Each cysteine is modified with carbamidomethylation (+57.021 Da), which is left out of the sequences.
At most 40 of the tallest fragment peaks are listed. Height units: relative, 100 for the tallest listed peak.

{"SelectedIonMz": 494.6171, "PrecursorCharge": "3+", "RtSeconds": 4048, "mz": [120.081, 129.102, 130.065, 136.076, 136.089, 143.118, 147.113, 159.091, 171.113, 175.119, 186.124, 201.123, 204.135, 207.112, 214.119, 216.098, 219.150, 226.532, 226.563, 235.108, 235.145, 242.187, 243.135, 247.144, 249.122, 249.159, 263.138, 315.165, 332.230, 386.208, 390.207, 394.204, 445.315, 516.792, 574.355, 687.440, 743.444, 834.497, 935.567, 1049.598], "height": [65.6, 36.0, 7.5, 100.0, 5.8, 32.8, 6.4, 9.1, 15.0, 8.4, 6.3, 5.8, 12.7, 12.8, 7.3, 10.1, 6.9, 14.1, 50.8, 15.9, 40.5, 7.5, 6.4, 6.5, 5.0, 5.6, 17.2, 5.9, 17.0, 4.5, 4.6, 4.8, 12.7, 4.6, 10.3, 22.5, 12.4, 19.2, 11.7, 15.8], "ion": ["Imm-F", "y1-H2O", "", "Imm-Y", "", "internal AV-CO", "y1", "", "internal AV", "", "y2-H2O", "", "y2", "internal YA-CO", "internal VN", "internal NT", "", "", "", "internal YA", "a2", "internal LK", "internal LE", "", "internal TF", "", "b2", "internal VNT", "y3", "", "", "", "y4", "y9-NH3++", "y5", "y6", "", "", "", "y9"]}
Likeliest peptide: VYAVNTFLELKGK
Posterior probability: 0.99
Formula: C70H112N16O19; Theoretical neutral mass: 1480.8290 Da; Matched intensity: 73%; Backbone bonds with an ion: 8 of 12; Neutral mass: 1480.829 Da; Stretches of unproven order: V1-Y2, A3-V4, N5-F7

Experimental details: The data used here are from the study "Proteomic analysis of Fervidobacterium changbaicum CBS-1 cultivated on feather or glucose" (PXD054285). This one is from Fervidobacterium changbaicum. Experimental condition: strain: CBS-1; genome: CP026721. Protein digestion was performed with trypsin. What were the spectra measured on? Orbitrap Exploris 480.